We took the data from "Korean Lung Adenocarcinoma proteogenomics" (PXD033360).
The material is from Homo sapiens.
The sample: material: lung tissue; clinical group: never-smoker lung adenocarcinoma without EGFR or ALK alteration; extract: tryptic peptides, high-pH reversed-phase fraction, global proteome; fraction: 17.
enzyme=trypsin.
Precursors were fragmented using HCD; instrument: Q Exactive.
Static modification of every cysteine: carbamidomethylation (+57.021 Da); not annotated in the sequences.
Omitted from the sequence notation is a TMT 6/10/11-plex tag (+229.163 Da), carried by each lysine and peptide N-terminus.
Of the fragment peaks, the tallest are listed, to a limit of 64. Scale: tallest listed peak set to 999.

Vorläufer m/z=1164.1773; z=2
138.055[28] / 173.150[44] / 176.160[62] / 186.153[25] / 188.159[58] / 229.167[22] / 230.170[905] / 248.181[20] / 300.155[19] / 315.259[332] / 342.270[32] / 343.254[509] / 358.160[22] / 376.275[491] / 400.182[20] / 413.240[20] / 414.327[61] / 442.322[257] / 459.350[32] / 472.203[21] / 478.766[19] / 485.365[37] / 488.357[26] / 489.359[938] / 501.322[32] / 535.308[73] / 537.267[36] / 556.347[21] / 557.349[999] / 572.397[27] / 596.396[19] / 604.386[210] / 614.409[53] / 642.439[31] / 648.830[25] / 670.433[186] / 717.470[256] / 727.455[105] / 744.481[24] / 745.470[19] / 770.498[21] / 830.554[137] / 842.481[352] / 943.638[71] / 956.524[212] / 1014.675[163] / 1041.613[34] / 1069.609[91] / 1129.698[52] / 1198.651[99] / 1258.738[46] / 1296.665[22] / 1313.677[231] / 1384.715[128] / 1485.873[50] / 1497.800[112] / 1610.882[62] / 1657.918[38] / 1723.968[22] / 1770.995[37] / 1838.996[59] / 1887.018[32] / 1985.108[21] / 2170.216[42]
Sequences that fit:
  IVDLGDNLEDALILDIK 0.99
Modifications: only the fixed ones | Error: -0.0 ppm | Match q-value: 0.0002 | Protein: Spectrin alpha chain, erythrocytic 1 (SPTA1, P02549) | Protein's organism: Homo sapiens | Measured neutral mass: 2326.340 Da | Order not shown by the fragments: none
Ions assigned: 230.170: intact tag; 300.155: int DAL; 315.259: a1+; 343.254: b1+; 358.160: int LED; 376.275: y1+; 400.182: int LGDN; 413.240: int DALI; 414.327: a2+; 442.322: b2+; 472.203: int DNLE; 489.359: y2+; 556.347: y8-H2O++; 557.349: b3+; 604.386: y3+; 642.439: a4+; 670.433: b4+; 717.470: y4+; 727.455: b5+; 830.554: y5+; 842.481: b6+; 943.638: y6+; 956.524: b7+; 1014.675: y7+; 1041.613: a8+; 1069.609: b8+; 1129.698: y8+; 1198.651: b9+; 1258.738: y9+; 1313.677: b10+; 1384.715: b11+; 1485.873: y11+; 1497.800: b12+; 1610.882: b13+; 1657.918: y13+; 1723.968: b14+; 1770.995: y14+; 1838.996: b15+; 1985.108: y16+